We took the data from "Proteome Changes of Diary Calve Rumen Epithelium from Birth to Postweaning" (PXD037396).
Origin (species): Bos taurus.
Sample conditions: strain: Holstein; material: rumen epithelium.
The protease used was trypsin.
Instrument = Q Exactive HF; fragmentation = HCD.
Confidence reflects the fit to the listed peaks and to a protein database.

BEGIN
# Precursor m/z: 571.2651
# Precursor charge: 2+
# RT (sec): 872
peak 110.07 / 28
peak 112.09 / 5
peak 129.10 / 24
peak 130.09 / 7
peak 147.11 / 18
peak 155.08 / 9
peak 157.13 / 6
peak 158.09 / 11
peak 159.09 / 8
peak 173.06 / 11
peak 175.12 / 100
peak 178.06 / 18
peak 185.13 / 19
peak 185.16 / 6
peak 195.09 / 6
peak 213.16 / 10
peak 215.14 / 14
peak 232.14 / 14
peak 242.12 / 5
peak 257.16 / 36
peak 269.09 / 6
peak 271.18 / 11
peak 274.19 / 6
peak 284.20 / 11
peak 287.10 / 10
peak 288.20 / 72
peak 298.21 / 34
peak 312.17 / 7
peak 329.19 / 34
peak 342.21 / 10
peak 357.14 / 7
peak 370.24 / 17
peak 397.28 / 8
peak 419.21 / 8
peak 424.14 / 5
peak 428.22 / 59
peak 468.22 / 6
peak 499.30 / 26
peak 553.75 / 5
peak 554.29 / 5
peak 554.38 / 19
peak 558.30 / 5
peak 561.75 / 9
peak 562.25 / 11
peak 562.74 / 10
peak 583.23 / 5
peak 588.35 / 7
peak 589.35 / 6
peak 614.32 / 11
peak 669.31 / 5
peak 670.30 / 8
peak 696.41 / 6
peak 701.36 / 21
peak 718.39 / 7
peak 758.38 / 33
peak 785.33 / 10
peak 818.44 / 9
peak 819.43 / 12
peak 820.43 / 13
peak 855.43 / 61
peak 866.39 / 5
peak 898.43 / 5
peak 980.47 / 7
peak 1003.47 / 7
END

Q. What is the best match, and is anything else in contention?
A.
  DGNPGSDGLPGR (confidence 0.99)

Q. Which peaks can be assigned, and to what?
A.
mz,ion
112.09,imm. R-NH3
155.08,PG internal
158.09,y1-NH3
173.06,b2
175.12,y1
232.14,y2
242.12,PGS internal
269.09,b3-H2O
287.10,b3
312.17,y3-NH3
329.19,y3
357.14,PGSD internal
419.21,y9-H2O 2+
424.14,b5-NH3
428.22,y9 2+
499.30,y5
614.32,y6
701.36,y7
758.38,y8
855.43,y9

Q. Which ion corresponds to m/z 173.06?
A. m/z 173.06, ion b2, the first 2 residues (DG), charge 1+.

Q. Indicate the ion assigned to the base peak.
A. At m/z 175.12 the ion is y1, which denotes the last residue (R), charge 1+.

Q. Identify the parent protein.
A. Collagen alpha-1(III) chain (COL3A1, P04258), residues 857 to 868.